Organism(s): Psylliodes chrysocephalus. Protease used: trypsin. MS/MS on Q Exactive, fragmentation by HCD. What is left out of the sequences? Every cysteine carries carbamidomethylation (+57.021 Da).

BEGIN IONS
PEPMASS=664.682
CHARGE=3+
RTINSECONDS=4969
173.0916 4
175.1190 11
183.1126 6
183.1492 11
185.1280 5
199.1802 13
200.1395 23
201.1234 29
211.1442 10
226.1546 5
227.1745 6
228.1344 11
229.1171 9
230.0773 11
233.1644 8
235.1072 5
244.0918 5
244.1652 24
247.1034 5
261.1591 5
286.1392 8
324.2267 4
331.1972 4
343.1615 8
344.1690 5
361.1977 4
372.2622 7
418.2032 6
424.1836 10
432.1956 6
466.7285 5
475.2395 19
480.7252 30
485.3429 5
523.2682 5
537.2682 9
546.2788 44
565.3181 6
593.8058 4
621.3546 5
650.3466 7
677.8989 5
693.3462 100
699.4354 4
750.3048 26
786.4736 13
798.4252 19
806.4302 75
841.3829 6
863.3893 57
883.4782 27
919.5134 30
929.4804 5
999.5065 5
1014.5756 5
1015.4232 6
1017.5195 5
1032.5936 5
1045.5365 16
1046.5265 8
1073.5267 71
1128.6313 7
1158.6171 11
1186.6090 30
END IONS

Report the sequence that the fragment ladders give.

Converting the precursor at m/z 664.682 (3+) to neutral mass gives 1991.024 Da.

Beginning at water plus a proton (19.018), read the y ions from the C-terminus:
y1 175.1190: +156.1012 = R
y2 361.1977: +186.0787 = W
y3 475.2395: +114.0418 = N
y4 546.2788: +71.0393 = A
y5 693.3462: +147.0674 = F
y6 806.4302: +113.0840 = L/I
y7 919.5134: +113.0832 = L/I
y8 1032.5936: +113.0802 = L/I
Going from the last y ion to the whole peptide (MH+): 959.44 = a gap of unknown composition

Here is the b series, read from the N-terminus and starting from a proton (1.007):
b(n) 750.3048: +749.2975 = a gap of unknown composition
b(n) 863.3893: +113.0845 = L/I
b(n) 1073.5267: +210.1374 = a gap that may be L/I + P (this step gives no order)
b(n) 1186.6090: +113.0823 = L/I

Across the two ladders, b 863.3893 to the complement of y 1032.5936: 97.06 = P

From these steps alone: {749.2975}LPLLLFANWR. L is written for L/I.

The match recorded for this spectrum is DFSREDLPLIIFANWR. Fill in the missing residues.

- DFSRED: calculated 749.298, observed 749.2975
Its calculated mass is 1991.026 Da, and the precursor gives 1991.024.

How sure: 0.99
Marked peaks: 175.1190 = y1 | 361.1977 = y2 | 475.2395 = y3 | 546.2788 = y4 | 693.3462 = y5 | 806.4302 = y6 | 919.5134 = y7 | 1032.5936 = y8 | 750.3048 = b6 | 863.3893 = b7 | 432.1956 = b7++ | 480.7252 = b8++ | 1073.5267 = b9 | 537.2682 = b9++ | 1186.6090 = b10 | 593.8058 = b10++ | 650.3466 = b11++ | 344.1690 = y2-NH3 | 235.1072 = a2 | 1045.5365 = a9 | 1158.6171 = a10 | 183.1492 = internal LP-CO | 199.1802 = internal LI-CO | 201.1234 = internal DL-CO | 211.1442 = internal LP | 227.1745 = internal LI | 229.1171 = internal DL | 233.1644 = internal IF-CO | 261.1591 = internal IF | 324.2267 = internal LPL